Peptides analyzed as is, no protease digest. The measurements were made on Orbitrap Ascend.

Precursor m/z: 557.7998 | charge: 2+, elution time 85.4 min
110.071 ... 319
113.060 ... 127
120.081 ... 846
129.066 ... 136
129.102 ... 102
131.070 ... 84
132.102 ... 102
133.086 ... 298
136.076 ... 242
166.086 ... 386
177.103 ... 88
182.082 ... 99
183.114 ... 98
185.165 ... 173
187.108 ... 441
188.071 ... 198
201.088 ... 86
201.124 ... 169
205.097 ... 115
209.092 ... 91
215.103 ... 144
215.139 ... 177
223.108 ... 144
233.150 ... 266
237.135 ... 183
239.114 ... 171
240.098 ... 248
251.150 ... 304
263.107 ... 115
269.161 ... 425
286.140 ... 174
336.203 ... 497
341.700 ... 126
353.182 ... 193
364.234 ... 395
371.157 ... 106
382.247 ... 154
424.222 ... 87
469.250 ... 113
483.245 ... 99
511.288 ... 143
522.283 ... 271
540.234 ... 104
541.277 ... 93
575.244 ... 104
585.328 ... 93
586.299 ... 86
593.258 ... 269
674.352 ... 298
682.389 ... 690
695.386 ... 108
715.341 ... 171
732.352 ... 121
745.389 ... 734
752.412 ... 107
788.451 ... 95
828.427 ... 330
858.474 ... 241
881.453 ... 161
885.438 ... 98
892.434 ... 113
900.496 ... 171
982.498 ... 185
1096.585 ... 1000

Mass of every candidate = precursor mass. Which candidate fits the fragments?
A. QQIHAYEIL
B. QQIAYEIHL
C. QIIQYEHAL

Candidate B, QQIAYEIHL.

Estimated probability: 99%
Assignments:
y1 132.102
y2 269.161
y3 382.247
y4 511.288
y5 674.352
y6 745.389
y7 858.474
y2-H2O 251.150
y3-H2O 364.234
b2-H2O 239.114
b2-NH3 240.098
b3-NH3 353.182
b4-NH3 424.222
b5-H2O 586.299
b6-H2O 715.341
b7-H2O 828.427
b8-H2O++ 483.245
H immonium 110.071
Y immonium 136.076
Likely interfering peptide: VHVWPGTDGF (2+), giving y1 166.086, y2 223.108, b2 237.135, b3 336.203, b4 522.283, y6 593.258, b8 892.434